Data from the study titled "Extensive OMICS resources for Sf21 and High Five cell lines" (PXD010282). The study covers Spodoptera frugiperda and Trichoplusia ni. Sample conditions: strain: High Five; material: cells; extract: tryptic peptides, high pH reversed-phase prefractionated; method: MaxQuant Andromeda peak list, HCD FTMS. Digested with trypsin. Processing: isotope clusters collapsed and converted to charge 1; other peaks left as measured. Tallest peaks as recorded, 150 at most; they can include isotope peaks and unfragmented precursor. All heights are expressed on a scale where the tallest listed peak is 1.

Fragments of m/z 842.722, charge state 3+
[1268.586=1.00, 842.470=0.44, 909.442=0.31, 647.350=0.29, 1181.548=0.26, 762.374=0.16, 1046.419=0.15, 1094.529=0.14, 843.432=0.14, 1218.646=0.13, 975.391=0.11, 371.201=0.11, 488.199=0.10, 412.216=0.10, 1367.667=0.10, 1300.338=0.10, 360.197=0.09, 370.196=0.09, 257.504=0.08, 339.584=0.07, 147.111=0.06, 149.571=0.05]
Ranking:
#1 INDM[Oxidation]NGQADALVSSGQFDSAGIGSR - probable
Formula: C102H164N32O41S; Calculated mass: 2525.1452 Da; Cleavages seen: 9 of 24; Protein's organism: Trichoplusia ni
Marked peaks: 647.350 [y7]; 762.374 [y8]; 909.442 [y9]; 1094.529 [y11]; 1181.548 [y12]; 1268.586 [y13]; 1367.667 [y14]; 975.391 [b9]; 1046.419 [b10]